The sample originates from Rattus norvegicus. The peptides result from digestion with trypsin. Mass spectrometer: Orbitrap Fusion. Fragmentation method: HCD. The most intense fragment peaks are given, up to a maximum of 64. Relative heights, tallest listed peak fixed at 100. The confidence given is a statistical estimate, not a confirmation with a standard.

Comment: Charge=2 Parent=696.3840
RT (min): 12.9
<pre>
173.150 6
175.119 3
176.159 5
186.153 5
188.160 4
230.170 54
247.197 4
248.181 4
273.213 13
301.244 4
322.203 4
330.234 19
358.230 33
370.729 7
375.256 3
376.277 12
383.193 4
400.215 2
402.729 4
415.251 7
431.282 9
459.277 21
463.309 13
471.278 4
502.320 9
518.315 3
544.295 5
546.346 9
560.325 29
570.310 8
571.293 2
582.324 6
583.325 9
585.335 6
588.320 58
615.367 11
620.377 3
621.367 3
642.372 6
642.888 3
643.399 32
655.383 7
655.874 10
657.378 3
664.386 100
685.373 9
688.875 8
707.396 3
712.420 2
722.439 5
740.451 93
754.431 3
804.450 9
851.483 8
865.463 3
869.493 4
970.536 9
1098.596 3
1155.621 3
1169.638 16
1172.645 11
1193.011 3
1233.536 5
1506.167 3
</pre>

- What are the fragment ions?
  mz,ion
376.277,y1+
463.309,y2+
707.396,y4+
804.450,y5+
402.729,y5++
358.230,b1+
459.277,b2+
588.320,b3+
685.373,b4+
546.346,y3-CH4SO+
643.399,y4-CH4SO+
740.451,y5-CH4SO+
370.729,y5-CH4SO++
869.493,y6-CH4SO+
570.310,b3-H2O+
571.293,b3-NH3+
865.463,b6-CH4SO+
330.234,a1+
431.282,a2+
560.325,a3+
657.378,a4+
664.386,prec-CH4SO++
230.170,cleaved tag

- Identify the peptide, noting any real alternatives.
  - (tmt)-QTEPPM(ox)SK(tmt) (confidence 0.99)

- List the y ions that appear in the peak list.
  y1, y2, y4 and y5.

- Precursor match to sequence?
  Theoretical m/z = 696.3839, thus error = +0.2 ppm.

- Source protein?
  MAP7 domain-containing protein 2 (Map7d2, D4A4L4), residues 213 to 220.

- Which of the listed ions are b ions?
  b1, b2, b3 and b4.